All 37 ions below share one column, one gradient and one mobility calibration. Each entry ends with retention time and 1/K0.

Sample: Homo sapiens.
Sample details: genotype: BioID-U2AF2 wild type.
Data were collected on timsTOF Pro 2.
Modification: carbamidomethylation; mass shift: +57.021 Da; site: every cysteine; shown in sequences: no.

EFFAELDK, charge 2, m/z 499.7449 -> 1/K0 0.878, RT 62.2 min
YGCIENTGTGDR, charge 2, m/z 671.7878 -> 1/K0 0.958, RT 31.5 min
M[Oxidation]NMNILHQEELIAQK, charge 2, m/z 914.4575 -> 1/K0 1.204, RT 57.8 min
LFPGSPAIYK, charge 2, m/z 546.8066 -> 1/K0 0.889, RT 60.4 min
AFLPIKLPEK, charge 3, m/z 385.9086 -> 1/K0 0.787, RT 67.2 min
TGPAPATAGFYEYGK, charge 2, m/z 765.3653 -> 1/K0 1.045, RT 56.8 min
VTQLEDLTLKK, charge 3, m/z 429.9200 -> 1/K0 0.761, RT 51.2 min
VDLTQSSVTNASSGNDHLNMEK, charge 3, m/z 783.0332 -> 1/K0 1.025, RT 52.9 min
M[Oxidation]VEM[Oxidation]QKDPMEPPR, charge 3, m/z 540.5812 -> 1/K0 0.871, RT 31.3 min
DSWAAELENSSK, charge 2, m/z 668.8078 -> 1/K0 0.977, RT 60.3 min
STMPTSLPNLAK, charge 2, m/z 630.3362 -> 1/K0 0.966, RT 60.8 min
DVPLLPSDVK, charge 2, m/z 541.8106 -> 1/K0 0.902, RT 66.2 min
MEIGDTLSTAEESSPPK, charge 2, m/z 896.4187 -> 1/K0 1.123, RT 60.2 min
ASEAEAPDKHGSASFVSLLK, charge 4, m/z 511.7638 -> 1/K0 0.868, RT 56.9 min
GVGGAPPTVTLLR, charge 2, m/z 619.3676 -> 1/K0 0.944, RT 63.5 min
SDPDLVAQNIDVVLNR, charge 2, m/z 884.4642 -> 1/K0 1.132, RT 81.8 min
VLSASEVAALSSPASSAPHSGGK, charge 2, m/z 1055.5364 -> 1/K0 1.311, RT 57.7 min
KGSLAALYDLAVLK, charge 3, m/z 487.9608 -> 1/K0 0.845, RT 80.3 min
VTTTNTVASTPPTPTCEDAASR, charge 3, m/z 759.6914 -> 1/K0 0.933, RT 46.6 min
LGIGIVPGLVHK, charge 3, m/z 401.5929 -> 1/K0 0.791, RT 68.5 min
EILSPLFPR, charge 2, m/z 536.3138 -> 1/K0 0.892, RT 75.8 min
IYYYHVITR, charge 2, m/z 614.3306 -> 1/K0 0.978, RT 48.0 min
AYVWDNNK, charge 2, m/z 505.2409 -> 1/K0 0.873, RT 41.4 min
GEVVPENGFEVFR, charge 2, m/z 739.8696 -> 1/K0 1.018, RT 73.3 min
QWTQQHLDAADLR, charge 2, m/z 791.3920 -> 1/K0 1.068, RT 51.0 min
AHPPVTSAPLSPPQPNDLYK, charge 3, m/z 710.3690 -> 1/K0 0.943, RT 61.1 min
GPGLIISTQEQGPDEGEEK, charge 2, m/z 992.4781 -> 1/K0 1.154, RT 57.4 min
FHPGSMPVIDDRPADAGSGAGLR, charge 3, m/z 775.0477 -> 1/K0 0.978, RT 58.1 min
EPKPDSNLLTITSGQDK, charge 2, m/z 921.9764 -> 1/K0 1.145, RT 56.0 min
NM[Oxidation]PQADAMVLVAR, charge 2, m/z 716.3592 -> 1/K0 1.002, RT 59.7 min
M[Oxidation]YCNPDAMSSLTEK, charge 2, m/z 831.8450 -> 1/K0 1.072, RT 51.9 min
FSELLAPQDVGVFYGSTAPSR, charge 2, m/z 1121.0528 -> 1/K0 1.263, RT 86.7 min
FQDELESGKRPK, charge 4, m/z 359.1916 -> 1/K0 0.718, RT 27.0 min
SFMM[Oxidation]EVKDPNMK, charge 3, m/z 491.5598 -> 1/K0 0.847, RT 47.2 min
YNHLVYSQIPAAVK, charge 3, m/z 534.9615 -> 1/K0 0.891, RT 56.0 min
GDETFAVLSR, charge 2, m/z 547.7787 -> 1/K0 0.908, RT 58.0 min
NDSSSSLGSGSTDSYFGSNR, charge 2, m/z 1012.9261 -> 1/K0 1.157, RT 51.7 min